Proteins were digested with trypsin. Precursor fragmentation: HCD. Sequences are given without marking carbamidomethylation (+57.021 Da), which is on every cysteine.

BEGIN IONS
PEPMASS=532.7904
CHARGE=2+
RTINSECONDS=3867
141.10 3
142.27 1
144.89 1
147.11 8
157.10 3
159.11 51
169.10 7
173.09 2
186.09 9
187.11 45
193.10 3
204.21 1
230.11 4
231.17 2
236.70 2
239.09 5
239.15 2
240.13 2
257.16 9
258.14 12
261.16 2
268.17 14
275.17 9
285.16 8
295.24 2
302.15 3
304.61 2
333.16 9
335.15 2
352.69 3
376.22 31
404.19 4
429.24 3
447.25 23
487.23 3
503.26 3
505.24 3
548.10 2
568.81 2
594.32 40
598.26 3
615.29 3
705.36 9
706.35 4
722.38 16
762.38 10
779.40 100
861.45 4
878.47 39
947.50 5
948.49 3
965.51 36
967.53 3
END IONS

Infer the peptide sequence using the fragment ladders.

With a charge of 2+, the precursor at m/z 532.7904 amounts to 1063.566 Da as a neutral molecule.

y ladder, starting at 19.018 for water plus a proton, read from the C-terminus:
y1 147.11: +128.09 = K
y2 275.17: +128.06 = Q
y3 376.22: +101.05 = T
y4 447.25: +71.03 = A
y5 594.32: +147.07 = F
y6 722.38: +128.06 = Q
y7 779.40: +57.02 = G
y8 878.47: +99.07 = V
y9 965.51: +87.04 = S
Last y -> MH+ (whole peptide): 99.06 = V

The peptide assignment is VSVGQFATQK, for which the calculated mass is 1063.566 Da.

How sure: secure, 99%
Ions assigned:
m/z 147.11: y1
m/z 157.10: int VG
m/z 159.11: a2
m/z 169.10: b2-18
m/z 173.09: int AT
m/z 186.09: int GQ
m/z 187.11: b2
m/z 230.11: int TQ
m/z 257.16: y2-18
m/z 258.14: y2-17
m/z 268.17: b3-18
m/z 275.17: y2
m/z 285.16: int VGQ
m/z 333.16: int GQF
m/z 352.69: y6-18^2+
m/z 376.22: y3
m/z 404.19: int GQFA
m/z 429.24: y4-18
m/z 447.25: y4
m/z 594.32: y5
m/z 722.38: y6
m/z 762.38: y7-17
m/z 779.40: y7
m/z 861.45: y8-17
m/z 878.47: y8
m/z 947.50: y9-18
m/z 948.49: y9-17
m/z 965.51: y9